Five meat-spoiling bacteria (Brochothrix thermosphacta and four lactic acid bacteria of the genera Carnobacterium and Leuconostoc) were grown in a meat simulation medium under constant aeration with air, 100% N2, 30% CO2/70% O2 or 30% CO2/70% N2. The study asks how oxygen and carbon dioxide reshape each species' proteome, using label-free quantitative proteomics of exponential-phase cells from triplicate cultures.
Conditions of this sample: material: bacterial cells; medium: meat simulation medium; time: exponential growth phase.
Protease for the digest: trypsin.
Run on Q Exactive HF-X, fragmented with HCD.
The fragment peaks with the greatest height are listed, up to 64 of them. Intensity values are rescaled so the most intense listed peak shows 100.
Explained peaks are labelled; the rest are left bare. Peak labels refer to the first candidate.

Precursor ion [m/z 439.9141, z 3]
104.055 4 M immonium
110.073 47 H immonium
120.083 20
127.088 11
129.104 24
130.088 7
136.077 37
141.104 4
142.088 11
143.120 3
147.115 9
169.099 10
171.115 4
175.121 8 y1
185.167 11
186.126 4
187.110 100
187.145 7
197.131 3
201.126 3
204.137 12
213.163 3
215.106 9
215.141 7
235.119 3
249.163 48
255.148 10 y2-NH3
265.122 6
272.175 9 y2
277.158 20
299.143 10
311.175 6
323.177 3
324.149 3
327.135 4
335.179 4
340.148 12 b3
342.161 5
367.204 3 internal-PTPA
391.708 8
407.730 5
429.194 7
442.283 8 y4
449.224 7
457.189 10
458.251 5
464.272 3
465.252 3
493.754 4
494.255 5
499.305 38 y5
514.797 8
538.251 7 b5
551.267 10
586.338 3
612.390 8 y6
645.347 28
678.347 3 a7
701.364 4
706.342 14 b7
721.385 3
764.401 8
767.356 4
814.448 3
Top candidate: AMHPTPALGGLPR
Match confidence: almost certain
Modified residues: none; Calculated mass: 1316.7023 Da; Precursor mass error: +13.7 ppm; Bond coverage: 7 of 12; Order not fixed by the main ion series: A1-H3, P4-T5, P6-A7, G10-L11